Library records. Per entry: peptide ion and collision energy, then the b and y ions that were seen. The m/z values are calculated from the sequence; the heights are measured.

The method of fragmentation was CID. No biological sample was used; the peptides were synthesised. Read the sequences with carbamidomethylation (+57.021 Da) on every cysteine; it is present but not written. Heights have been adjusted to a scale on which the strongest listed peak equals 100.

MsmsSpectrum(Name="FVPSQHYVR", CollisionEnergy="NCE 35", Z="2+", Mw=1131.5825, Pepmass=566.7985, m_z=[175.119, 247.144, 274.187, 344.197, 348.677, 351.688, 395.204, 430.208, 431.229, 437.251, 443.730, 493.264, 559.287, 574.310, 696.346, 702.368, 789.400, 859.410, 886.453, 958.478, 985.521], I=[1, 3, 1, 1, 1, 1, 1, 1, 1, 1, 100, 1, 1, 1, 1, 1, 1, 1, 19, 1, 1], assignment=["y1+", "b2+", "y2+", "b3+", "b6++", "y5++", "y6++", "b7++", "b4+", "y3+", "y7++", "y8++", "b5+", "y4+", "b6+", "y5+", "y6+", "b7+", "y7+", "b8+", "y8+"])

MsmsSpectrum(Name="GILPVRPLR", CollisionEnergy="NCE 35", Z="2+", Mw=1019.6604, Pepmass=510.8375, m_z=[171.113, 175.119, 271.182, 284.197, 288.203, 320.716, 367.240, 369.243, 381.250, 385.256, 425.785, 480.318, 482.327, 541.357, 636.419, 640.425, 733.472, 737.478, 846.556, 850.562], I=[15, 31, 3, 10, 1, 1, 4, 100, 2, 43, 60, 3, 8, 4, 28, 5, 1, 66, 73, 5], assignment=["b2+", "y1+", "y4++", "b3+", "y2+", "y5++", "b7++", "y6++", "b4+", "y3+", "y7++", "b5+", "y8++", "y4+", "b6+", "y5+", "b7+", "y6+", "b8+", "y7+"])

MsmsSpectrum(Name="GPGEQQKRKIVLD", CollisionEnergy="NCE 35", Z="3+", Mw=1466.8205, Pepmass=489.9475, m_z=[155.081, 212.103, 247.129, 294.192, 341.146, 346.197, 363.182, 372.242, 436.290, 441.233, 459.281, 469.204, 500.319, 505.281, 561.823, 564.348, 587.376, 597.263, 611.357, 628.870, 657.380, 667.899, 705.907, 725.358, 743.477, 871.572, 881.459, 1009.554, 1122.638], I=[5, 2, 5, 1, 3, 1, 1, 1, 24, 2, 1, 1, 2, 2, 8, 10, 1, 2, 24, 14, 100, 25, 2, 1, 1, 1, 1, 1, 1], assignment=["b2+", "b3+", "y2+", "y5++", "b4+", "y3+", "b7++", "y6++", "y7++", "b8++", "y4+", "b5+", "y8++", "b9++", "b10++", "y9++", "y5+", "b6+", "b11++", "y10++", "y11++", "b12++", "y12++", "b7+", "y6+", "y7+", "b8+", "b9+", "b10+"])

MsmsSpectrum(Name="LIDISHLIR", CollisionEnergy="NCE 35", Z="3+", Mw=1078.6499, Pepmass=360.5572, m_z=[175.119, 201.147, 227.175, 269.677, 288.203, 313.193, 340.192, 342.202, 369.735, 396.734, 401.287, 427.248, 453.276, 455.286, 483.790, 538.346, 542.318, 625.378, 679.377, 738.462, 792.461, 853.489], I=[1, 1, 7, 1, 1, 3, 1, 1, 2, 1, 1, 100, 1, 1, 16, 1, 1, 1, 1, 1, 1, 1], assignment=["y1+", "y3++", "b2+", "y4++", "y2+", "y5++", "b6++", "b3+", "y6++", "b7++", "y3+", "y7++", "b8++", "b4+", "y8++", "y4+", "b5+", "y5+", "b6+", "y6+", "b7+", "y7+"])

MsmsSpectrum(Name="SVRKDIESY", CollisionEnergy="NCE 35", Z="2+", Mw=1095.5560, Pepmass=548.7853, m_z=[182.081, 187.108, 236.156, 269.113, 293.669, 343.209, 350.211, 398.156, 414.732, 455.735, 458.248, 471.304, 505.269, 511.240, 586.331, 626.267, 699.415, 754.362, 828.457, 910.463, 915.489], I=[32, 4, 1, 56, 8, 11, 7, 4, 43, 5, 85, 10, 1, 6, 38, 1, 42, 6, 100, 5, 7], assignment=["y1+", "b2+", "b4++", "y2+", "b5++", "b3+", "b6++", "y3+", "b7++", "y7++", "b8++", "b4+", "y8++", "y4+", "b5+", "y5+", "b6+", "y6+", "b7+", "y7+", "b8+"])

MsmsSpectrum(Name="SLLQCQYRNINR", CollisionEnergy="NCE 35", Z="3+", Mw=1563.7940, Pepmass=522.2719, m_z=[175.119, 201.123, 289.162, 314.207, 336.699, 402.246, 418.230, 442.266, 482.260, 516.289, 525.263, 562.275, 602.297, 626.304, 638.827, 672.390, 682.846, 695.848, 730.355, 739.388, 835.453, 893.419, 963.512, 1049.520], I=[1, 8, 1, 3, 2, 1, 3, 2, 2, 4, 1, 12, 1, 23, 1, 1, 100, 1, 1, 1, 1, 1, 1, 1], assignment=["y1+", "b2+", "y2+", "b3+", "y5++", "y3+", "y6++", "b4+", "y7++", "y4+", "b8++", "y8++", "b5+", "y9++", "b10++", "y5+", "y10++", "b11++", "b6+", "y11++", "y6+", "b7+", "y7+", "b8+"])

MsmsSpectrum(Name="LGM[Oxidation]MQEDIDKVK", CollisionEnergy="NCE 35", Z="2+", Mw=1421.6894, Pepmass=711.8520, m_z=[246.181, 318.148, 359.211, 374.276, 449.189, 487.761, 489.303, 553.282, 577.247, 589.265, 602.387, 626.799, 655.310, 706.290, 717.414, 821.317, 846.457, 934.401, 974.515, 1049.428, 1105.556, 1177.523, 1252.591, 1276.591, 1309.613], I=[20, 20, 2, 73, 11, 5, 33, 8, 21, 7, 89, 70, 100, 6, 27, 43, 72, 23, 54, 64, 67, 23, 1, 66, 1], assignment=["y2+", "b3+", "y6++", "y3+", "b4+", "y8++", "y4+", "y9++", "b5+", "b10++", "y5+", "y10++", "y11++", "b6+", "y6+", "b7+", "y7+", "b8+", "y8+", "b9+", "y9+", "b10+", "y10+", "b11+", "y11+"])

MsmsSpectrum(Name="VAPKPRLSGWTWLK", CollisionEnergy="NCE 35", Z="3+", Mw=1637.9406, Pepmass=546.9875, m_z=[171.113, 198.634, 247.160, 260.197, 268.166, 274.166, 325.211, 367.205, 381.753, 396.261, 425.269, 439.232, 446.276, 453.780, 495.774, 547.324, 622.351, 686.398, 690.383, 733.403, 734.925, 746.925, 762.498, 770.443, 790.425, 849.531, 877.457, 906.552, 990.541, 1092.631, 1146.642, 1193.679, 1243.695, 1379.758], I=[4, 1, 1, 2, 1, 1, 1, 1, 1, 1, 1, 1, 1, 1, 1, 1, 96, 8, 6, 2, 100, 9, 1, 7, 1, 1, 1, 1, 1, 1, 1, 1, 1, 1], assignment=["b2+", "b4++", "b5++", "y2+", "b3+", "y4++", "b6++", "y5++", "b7++", "b4+", "b8++", "y7++", "y3+", "b9++", "y8++", "y4+", "y10++", "y11++", "b12++", "y5+", "y12++", "b13++", "b7+", "y13++", "y6+", "b8+", "y7+", "b9+", "y8+", "b10+", "y9+", "b11+", "y10+", "b12+"])

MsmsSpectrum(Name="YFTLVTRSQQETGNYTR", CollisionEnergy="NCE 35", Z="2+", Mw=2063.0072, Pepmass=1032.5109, m_z=[311.139, 412.187, 439.230, 484.725, 484.764, 525.271, 553.273, 592.271, 610.294, 624.339, 670.321, 677.344, 711.342, 720.845, 725.387, 756.378, 770.379, 813.400, 826.921, 840.385, 877.445, 881.488, 894.931, 945.455, 968.443, 968.520, 1096.502, 1096.579, 1183.534, 1224.637, 1339.635, 1353.680, 1440.683, 1454.727, 1511.749, 1539.751, 1625.792, 1652.835, 1753.883, 1788.855, 1889.903], I=[6, 16, 7, 2, 2, 3, 7, 2, 16, 7, 7, 4, 100, 10, 4, 3, 10, 3, 7, 19, 18, 32, 7, 4, 66, 66, 36, 36, 88, 20, 1, 84, 9, 14, 9, 1, 10, 1, 1, 8, 18], assignment=["b2+", "b3+", "y3+", "y8++", "b8++", "b4+", "y4+", "y10++", "y5+", "b5+", "y11++", "b11++", "y6+", "y12++", "b6+", "b13++", "y13++", "b14++", "y14++", "y7+", "y15++", "b7+", "b15++", "b16++", "y8+", "b8+", "y9+", "b9+", "y10+", "b10+", "y11+", "b11+", "y12+", "b12+", "b13+", "y13+", "b14+", "y14+", "y15+", "b15+", "b16+"])

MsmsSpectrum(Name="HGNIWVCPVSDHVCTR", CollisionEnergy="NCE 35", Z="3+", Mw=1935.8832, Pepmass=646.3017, m_z=[195.088, 268.136, 276.167, 309.131, 336.666, 354.185, 394.179, 422.215, 434.200, 436.197, 437.695, 482.727, 487.230, 532.261, 535.266, 535.756, 575.777, 608.294, 615.771, 633.290, 665.306, 672.325, 701.820, 707.362, 751.354, 758.345, 787.352, 814.887, 831.369, 867.393, 871.909, 874.384, 881.893, 900.419, 964.446, 973.452, 1063.514, 1070.505, 1150.546, 1230.535, 1265.573, 1329.604, 1402.632], I=[9, 5, 12, 10, 22, 12, 16, 26, 9, 34, 13, 7, 11, 24, 67, 67, 9, 50, 100, 12, 20, 27, 18, 85, 8, 57, 25, 46, 21, 45, 38, 73, 35, 55, 7, 5, 7, 67, 1, 20, 5, 4, 1], assignment=["b2+", "y4++", "y2+", "b3+", "y5++", "b6++", "y6++", "b4+", "b7++", "y3+", "y7++", "b8++", "y8++", "b9++", "y4+", "y9++", "b10++", "b5+", "y10++", "b11++", "y11++", "y5+", "b12++", "b6+", "b13++", "y12++", "y6+", "y13++", "b14++", "b7+", "y14++", "y7+", "b15++", "y15++", "b8+", "y8+", "b9+", "y9+", "b10+", "y10+", "b11+", "y11+", "b12+"])

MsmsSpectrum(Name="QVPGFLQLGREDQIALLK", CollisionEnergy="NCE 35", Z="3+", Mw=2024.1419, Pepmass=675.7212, m_z=[228.134, 260.197, 279.205, 325.187, 343.234, 373.281, 382.208, 400.747, 444.318, 465.269, 529.277, 543.319, 557.402, 571.830, 613.338, 628.372, 642.361, 670.852, 685.461, 692.401, 748.943, 770.420, 791.423, 800.488, 822.478, 826.941, 850.988, 883.483, 883.504, 899.515, 929.530, 940.025, 940.525, 949.049, 1085.631, 1225.669], I=[2, 1, 1, 1, 1, 1, 1, 1, 1, 1, 1, 1, 1, 1, 3, 1, 1, 1, 1, 1, 5, 1, 1, 1, 1, 1, 1, 1, 1, 100, 1, 1, 1, 1, 1, 1], assignment=["b2+", "y2+", "y5++", "b3+", "y6++", "y3+", "b4+", "y7++", "y4+", "y8++", "b5+", "y9++", "y5+", "y10++", "b11++", "y11++", "b6+", "b12++", "y6+", "y12++", "y13++", "b7+", "b14++", "y7+", "y14++", "b15++", "y15++", "b16++", "b8+", "y16++", "y8+", "b17++", "b9+", "y17++", "y9+", "b11+"])

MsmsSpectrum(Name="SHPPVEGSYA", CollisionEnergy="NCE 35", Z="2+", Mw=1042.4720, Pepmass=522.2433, m_z=[225.098, 253.118, 322.151, 324.161, 340.150, 396.188, 397.172, 419.204, 477.719, 526.214, 625.283, 647.315, 704.336, 722.336, 791.368, 819.388, 954.432, 956.447], I=[5, 18, 1, 1, 2, 3, 7, 9, 100, 1, 1, 13, 5, 1, 31, 6, 6, 1], assignment=["b2+", "y2+", "b3+", "b6++", "y3+", "b8++", "y4+", "b4+", "b9++", "y5+", "y6+", "b6+", "b7+", "y7+", "b8+", "y8+", "b9+", "y9+"])